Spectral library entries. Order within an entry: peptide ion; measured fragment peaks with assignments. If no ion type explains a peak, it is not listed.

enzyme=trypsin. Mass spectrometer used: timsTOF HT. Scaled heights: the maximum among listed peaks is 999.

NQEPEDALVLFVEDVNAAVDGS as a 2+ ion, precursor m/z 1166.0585
372.147 81 b3
377.167 168 y4
448.202 110 y5
519.245 80 y6
598.246 141 b5
633.285 408 y7
784.314 116 b7
830.366 121 y9-NH3
880.367 70 b8-NH3
897.398 439 b8
958.423 93 y10-H2O
976.426 547 y10
979.444 120 b9-NH3
996.465 999 b9
1057.466 57 y11-H2O
1075.488 722 y11
1091.519 91 b10-H2O
1109.551 889 b10
1157.555 86 p-NH3^2
1222.557 465 y12
1239.588 97 b11-NH3
1256.612 612 b11
1335.642 330 y13
1355.675 223 b12
1883.918 402 b17
1936.912 132 b18-H2O
1954.954 249 b18
2054.005 123 b19
Certainty: confident, 99%

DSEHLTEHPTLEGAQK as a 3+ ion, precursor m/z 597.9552
403.232 34 y4
413.724 40 y8-NH3^2
469.168 102 b4
554.259 36 a5
559.618 48 y15^3
565.251 91 b10-H2O^2
569.292 42 int. PTLEGA
574.255 93 b10^2
582.253 154 b5
621.791 51 b11-H2O^2
645.357 123 y6
653.347 37 y12-H2O^2
662.352 80 y12^2
665.285 45 b6-H2O
683.303 82 b6
728.401 26 y7-H2O
746.401 129 y7
784.352 37 a7
794.328 35 b7-H2O
812.343 180 b7
823.380 69 b15^2
843.458 611 y8
921.408 101 a8
949.402 169 b8
1210.610 60 y11
1446.650 256 b13
1460.753 164 y13
1791.855 999 p
Certainty: confident, 99%